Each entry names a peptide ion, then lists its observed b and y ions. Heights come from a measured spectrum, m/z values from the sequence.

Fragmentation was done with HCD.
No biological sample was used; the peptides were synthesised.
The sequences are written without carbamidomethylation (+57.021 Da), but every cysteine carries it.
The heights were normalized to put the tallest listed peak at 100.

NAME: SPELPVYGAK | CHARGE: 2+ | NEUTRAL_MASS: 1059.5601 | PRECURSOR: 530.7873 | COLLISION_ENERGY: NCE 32
Product m/z	INTENSITY	Annotation
147.113	4	y1
185.092	26	b2
218.150	2	y2
275.171	10	y3
314.135	50	b3
317.682	8	y6++
427.219	8	b4
438.235	19	y4
487.271	42	y9++
537.303	3	y5
634.356	100	y6
747.440	32	y7
876.483	32	y8
973.535	2	y9
//

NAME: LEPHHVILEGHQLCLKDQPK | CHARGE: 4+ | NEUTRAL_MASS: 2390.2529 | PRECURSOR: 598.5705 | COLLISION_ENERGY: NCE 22
Product m/z	INTENSITY	Annotation
243.134	24	b2
413.732	4	b7++
441.899	1	y11+++
560.303	1	y14+++
565.305	1	y9++
592.979	2	b15+++
639.012	5	y16+++
662.346	4	y11++
674.019	2	b17+++
684.698	2	y17+++
717.049	100	y18+++
726.867	5	y12++
783.409	6	y13++
826.457	1	b7
839.951	2	y14++
889.485	2	y15++
958.015	2	y16++
//

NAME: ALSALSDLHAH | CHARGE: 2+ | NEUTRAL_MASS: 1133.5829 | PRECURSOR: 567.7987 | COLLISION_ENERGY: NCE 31
Product m/z	INTENSITY	Annotation
156.077	15	y1
185.128	62	b2
227.114	16	y2
272.160	38	b3
340.162	3	y6++
343.198	23	b4
364.173	26	y3
396.704	22	y7++
432.222	5	y8++
456.282	5	b5
475.738	27	y9++
477.257	22	y4
532.280	4	y10++
592.284	21	y5
679.316	100	y6
792.400	63	y7
863.437	33	y8
950.469	91	y9
//

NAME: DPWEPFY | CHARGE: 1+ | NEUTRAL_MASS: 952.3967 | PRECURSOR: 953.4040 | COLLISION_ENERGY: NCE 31
Product m/z	INTENSITY	Annotation
182.081	3	y1
213.087	36	b2
329.150	63	y2
399.166	89	b3
426.202	100	y3
528.209	65	b4
555.245	7	y4
625.262	5	b5
//

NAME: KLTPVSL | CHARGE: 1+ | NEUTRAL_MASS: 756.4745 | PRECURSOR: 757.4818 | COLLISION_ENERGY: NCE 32
Product m/z	INTENSITY	Annotation
132.102	2	y1
219.134	13	y2
242.186	13	b2
318.202	3	y3
343.234	55	b3
415.255	100	y4
440.287	3	b4
516.303	46	y5
539.355	19	b5
626.387	11	b6
//

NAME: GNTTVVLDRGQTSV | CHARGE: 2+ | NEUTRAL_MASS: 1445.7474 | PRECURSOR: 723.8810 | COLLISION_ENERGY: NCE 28
Product m/z	INTENSITY	Annotation
172.072	15	b2
273.119	30	b3
306.166	7	y3
374.167	6	b4
473.235	17	b5
571.302	7	b11++
572.304	6	b6
647.347	5	y6
695.370	8	y13++
762.374	37	y7
875.458	56	y8
956.516	12	b9
974.527	100	y9
1073.595	36	y10
1141.596	28	b11
1174.643	31	y11
//